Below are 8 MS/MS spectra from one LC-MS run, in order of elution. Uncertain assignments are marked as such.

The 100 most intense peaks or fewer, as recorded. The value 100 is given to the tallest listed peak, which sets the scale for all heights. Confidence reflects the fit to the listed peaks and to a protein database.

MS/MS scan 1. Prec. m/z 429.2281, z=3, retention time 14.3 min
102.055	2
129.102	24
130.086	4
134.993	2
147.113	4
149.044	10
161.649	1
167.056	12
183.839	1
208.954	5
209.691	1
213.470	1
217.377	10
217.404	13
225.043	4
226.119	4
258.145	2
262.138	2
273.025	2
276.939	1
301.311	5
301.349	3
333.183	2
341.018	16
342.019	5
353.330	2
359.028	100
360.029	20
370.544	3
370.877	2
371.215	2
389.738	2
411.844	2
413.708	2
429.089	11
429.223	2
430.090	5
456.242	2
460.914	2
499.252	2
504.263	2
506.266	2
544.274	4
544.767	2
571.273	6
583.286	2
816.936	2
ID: no reliable match

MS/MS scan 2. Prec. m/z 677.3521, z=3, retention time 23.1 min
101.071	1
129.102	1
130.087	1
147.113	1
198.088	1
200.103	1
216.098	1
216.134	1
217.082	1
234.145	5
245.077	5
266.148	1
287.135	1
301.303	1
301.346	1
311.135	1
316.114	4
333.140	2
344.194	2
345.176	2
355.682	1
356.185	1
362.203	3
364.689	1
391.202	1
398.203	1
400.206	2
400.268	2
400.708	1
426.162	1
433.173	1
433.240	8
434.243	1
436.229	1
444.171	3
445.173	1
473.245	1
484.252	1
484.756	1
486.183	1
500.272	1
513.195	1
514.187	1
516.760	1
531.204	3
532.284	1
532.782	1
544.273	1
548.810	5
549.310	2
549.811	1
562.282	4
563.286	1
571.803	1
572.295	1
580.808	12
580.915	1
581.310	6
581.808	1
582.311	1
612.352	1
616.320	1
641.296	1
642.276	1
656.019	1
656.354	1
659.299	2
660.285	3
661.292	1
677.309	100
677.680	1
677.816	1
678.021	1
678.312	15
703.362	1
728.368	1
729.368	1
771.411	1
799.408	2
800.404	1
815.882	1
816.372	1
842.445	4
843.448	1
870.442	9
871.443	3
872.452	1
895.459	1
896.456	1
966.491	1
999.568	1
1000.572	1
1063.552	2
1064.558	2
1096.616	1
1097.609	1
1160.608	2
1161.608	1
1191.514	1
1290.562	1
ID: RNTTPTGAAPPAGM[Oxidation]TSTRVK
P(correct): 0.90
Elemental formula: C83H144N28O29S | Theoretical neutral mass: 2029.0375 Da | Matched intensity: 28% | Bond coverage: 8 of 19 | Stretches of unproven order: R1-T4, P5-G7, G13-V19
Fragment annotation: 147.113 is y1 +K | 895.459 is y8 | 966.491 is y9 +A | 1063.552 is y10 +P | 532.284 is y10^2 | 1160.608 is y11 +P | 580.808 is y11^2 | 616.320 is y12^2 +A | 473.245 is b4 | 728.368 is b7 +PTG | 364.689 is b7^2 | 799.408 is b8 +A | 400.206 is b8^2 | 870.442 is b9 +A | 484.252 is b10^2 +P | 129.102 is y1-H2O | 130.087 is y1-NH3 | 1096.616 is y11-CH4SO | 548.810 is y11-CH4SO^2 | 571.803 is y11-H2O^2 | 572.295 is y11-NH3^2 | 355.682 is b7-H2O^2 | 391.202 is b8-H2O^2 | 771.411 is a8 | 842.445 is a9 | 656.019 is precursor-CH4SO^3 | 200.103 is GAA internal | 266.148 is APP internal | 398.203 is PTGAA internal | 356.185 is b7-H2O^2 iso1 | 400.708 is b8^2 iso1 | 532.782 is y10^2 iso1 | 549.310 is y11-CH4SO^2 iso1 | 549.811 is y11-CH4SO^2 iso2 | 581.310 is y11^2 iso1 | 581.808 is y11^2 iso2 | 582.311 is y11^2 iso3 | 656.354 is precursor-CH4SO^3 iso1 | 729.368 is b7 iso1 | 800.404 is b8 iso1 | 843.448 is a9 iso1 | 871.443 is b9 iso1 | 872.452 is b9 iso2 | 896.456 is y8 iso1 | 1064.558 is y10 iso1 | 1161.608 is y11 iso1

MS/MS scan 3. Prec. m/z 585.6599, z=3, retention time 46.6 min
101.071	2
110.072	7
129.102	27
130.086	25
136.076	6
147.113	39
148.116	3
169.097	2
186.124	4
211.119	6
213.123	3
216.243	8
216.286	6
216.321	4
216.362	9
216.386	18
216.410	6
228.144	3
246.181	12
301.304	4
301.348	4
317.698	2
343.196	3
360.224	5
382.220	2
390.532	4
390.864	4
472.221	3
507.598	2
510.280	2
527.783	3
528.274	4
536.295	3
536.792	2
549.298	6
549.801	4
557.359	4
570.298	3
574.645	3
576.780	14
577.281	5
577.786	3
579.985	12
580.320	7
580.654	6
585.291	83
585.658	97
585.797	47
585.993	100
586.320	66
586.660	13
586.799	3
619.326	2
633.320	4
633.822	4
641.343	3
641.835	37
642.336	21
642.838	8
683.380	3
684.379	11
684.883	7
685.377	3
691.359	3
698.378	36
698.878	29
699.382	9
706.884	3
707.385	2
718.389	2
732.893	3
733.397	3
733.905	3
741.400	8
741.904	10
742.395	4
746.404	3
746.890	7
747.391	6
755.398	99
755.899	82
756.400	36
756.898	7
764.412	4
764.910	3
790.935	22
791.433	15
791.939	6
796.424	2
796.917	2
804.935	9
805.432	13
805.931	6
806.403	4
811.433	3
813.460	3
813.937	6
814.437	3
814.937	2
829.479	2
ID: unassigned

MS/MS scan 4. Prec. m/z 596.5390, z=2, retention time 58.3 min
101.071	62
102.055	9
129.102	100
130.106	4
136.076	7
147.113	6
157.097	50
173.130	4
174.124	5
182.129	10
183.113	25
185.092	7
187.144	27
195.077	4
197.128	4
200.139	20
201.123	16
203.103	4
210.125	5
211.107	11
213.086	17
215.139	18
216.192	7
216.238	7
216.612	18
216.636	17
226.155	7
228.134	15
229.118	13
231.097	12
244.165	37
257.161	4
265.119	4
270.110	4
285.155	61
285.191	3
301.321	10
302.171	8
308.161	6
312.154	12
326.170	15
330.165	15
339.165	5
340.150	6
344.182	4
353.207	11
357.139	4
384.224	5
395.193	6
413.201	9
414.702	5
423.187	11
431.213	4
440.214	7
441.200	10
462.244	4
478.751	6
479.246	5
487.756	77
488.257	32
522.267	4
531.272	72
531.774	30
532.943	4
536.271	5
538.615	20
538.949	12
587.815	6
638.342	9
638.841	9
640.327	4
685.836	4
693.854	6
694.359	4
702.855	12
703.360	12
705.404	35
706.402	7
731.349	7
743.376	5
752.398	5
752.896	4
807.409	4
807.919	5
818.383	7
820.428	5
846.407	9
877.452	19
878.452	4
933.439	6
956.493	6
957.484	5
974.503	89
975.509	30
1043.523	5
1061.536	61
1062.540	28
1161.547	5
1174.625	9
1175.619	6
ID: no confident match
Seems to contain ions of: GVQVETISPGDGRTFPK/3 at m/z 596.65, with 147.113 is y1 | 157.097 is b2 | 244.165 is y2 | 285.155 is b3 | 384.224 is b4 | 705.404 is y6 | 820.428 is y7 | 877.452 is y8 | 974.503 is y9 | 1061.536 is y10 | 1174.625 is y11

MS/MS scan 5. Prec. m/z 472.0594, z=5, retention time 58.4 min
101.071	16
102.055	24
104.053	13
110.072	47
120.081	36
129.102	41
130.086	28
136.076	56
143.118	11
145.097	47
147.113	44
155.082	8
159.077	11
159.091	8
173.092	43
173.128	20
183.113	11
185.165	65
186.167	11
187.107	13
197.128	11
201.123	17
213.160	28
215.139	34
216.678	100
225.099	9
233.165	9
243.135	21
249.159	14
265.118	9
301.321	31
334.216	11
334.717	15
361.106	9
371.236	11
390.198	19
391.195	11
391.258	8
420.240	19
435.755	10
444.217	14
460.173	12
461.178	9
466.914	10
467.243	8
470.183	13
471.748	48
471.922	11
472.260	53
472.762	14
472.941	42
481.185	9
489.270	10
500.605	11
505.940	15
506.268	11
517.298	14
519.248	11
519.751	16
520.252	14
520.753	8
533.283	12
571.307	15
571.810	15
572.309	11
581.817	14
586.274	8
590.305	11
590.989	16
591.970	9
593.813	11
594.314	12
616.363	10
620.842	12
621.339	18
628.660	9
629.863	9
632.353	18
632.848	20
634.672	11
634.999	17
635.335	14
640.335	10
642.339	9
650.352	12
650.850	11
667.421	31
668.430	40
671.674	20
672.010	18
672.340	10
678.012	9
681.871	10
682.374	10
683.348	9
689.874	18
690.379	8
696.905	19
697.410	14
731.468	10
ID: unassigned

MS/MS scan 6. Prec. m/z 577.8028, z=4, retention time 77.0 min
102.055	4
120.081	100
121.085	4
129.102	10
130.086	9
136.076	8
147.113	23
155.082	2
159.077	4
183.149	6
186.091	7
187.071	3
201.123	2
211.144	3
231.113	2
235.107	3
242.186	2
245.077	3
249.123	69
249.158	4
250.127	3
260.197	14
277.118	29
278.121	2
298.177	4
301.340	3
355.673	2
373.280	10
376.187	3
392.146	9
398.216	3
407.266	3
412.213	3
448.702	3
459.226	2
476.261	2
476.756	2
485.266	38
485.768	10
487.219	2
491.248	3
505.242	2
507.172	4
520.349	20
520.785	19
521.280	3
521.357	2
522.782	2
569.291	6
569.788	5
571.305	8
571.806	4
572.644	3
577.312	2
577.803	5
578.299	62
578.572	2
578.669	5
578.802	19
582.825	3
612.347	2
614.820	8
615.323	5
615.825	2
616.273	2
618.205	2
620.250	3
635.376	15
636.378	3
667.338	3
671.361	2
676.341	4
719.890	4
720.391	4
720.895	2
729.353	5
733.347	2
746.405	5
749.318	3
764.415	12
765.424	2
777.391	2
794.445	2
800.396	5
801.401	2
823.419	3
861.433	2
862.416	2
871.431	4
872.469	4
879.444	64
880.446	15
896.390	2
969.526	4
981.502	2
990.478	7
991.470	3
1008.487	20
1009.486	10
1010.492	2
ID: FETQLKTLCQFPETLLGDPK
P(correct): 0.30
Could also be: none of these 0.70
Fragment annotation: 147.113 is y1 +K | 872.469 is y8 | 969.526 is y9 +P | 485.266 is y9^2 | 277.118 is b2 +FE | 129.102 is y1-H2O | 130.086 is y1-NH3 | 476.261 is y9-H2O^2 | 476.756 is y9-NH3^2 | 249.123 is a2 | 577.803 is precursor^4 | 242.186 is LK internal | 102.055 is immonium E | 120.081 is immonium F | 121.085 is immonium F iso1 | 250.127 is a2 iso1 | 278.121 is b2 iso1 | 485.768 is y9^2 iso1

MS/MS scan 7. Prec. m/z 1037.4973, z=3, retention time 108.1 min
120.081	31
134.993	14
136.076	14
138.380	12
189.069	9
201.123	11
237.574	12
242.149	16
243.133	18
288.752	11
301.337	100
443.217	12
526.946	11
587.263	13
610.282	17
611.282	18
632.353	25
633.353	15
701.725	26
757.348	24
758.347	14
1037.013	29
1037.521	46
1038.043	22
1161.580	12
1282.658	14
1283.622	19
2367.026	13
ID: no confident match

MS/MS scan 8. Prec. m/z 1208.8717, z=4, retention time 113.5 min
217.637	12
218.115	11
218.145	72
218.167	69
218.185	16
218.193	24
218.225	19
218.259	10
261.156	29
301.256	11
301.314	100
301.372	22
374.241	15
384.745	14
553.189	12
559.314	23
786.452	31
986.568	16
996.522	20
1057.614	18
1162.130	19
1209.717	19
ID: no reliable match

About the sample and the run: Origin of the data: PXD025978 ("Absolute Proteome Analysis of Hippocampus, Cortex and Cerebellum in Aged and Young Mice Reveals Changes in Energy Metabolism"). The sample derives from Mus musculus. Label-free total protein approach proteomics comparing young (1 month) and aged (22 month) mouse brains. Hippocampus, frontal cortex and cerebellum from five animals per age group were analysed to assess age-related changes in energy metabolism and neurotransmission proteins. Conditions of this sample: strain: C57BL/10J; extract: SDS lysate, MED FASP LysC and trypsin digest. Proteolysis: trypsin. MS instrument: Q Exactive HF | fragmentation: HCD.